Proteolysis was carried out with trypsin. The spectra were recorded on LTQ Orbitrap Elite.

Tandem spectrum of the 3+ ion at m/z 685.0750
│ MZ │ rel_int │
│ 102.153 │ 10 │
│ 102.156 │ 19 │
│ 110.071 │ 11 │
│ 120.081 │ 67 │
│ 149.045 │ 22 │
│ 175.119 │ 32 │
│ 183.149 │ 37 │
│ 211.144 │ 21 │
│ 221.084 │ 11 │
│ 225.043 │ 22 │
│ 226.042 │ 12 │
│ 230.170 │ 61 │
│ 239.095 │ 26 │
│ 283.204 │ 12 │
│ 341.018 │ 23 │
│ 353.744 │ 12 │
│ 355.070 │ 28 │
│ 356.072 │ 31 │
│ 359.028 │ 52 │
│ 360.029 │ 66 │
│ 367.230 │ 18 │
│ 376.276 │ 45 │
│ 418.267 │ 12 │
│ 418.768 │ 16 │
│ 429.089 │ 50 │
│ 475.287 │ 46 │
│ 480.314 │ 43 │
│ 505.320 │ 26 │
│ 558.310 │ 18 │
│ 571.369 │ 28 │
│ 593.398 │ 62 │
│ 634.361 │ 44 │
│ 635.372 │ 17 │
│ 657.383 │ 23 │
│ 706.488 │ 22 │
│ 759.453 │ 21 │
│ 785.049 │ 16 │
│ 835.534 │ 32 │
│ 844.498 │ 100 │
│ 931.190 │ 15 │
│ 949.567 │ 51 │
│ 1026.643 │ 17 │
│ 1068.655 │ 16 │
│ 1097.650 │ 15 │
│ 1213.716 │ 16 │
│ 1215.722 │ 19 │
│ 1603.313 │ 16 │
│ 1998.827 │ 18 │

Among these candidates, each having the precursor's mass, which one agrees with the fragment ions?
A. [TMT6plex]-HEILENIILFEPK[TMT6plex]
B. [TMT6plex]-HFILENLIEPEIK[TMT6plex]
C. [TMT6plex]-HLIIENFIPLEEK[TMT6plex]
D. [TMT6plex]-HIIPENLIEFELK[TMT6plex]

C fits best. In terms of matched b and y ions, the counts are 2 for A, 4 for B, 13 for C and 4 for D.

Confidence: 0.99
Labelled peaks:
- Imm-H, 110.071
- Imm-F, 120.081
- internal-IP-CO, 183.149
- internal-IP, 211.144
- cleaved tag, 230.170
- b4^2, 353.744
- b1, 367.230
- y1, 376.276
- b5^2, 418.267
- b6^2, 475.287
- b2, 480.314
- y2, 505.320
- b3, 593.398
- y3, 634.361
- b4, 706.488
- b5, 835.534
- y5, 844.498
- b6, 949.567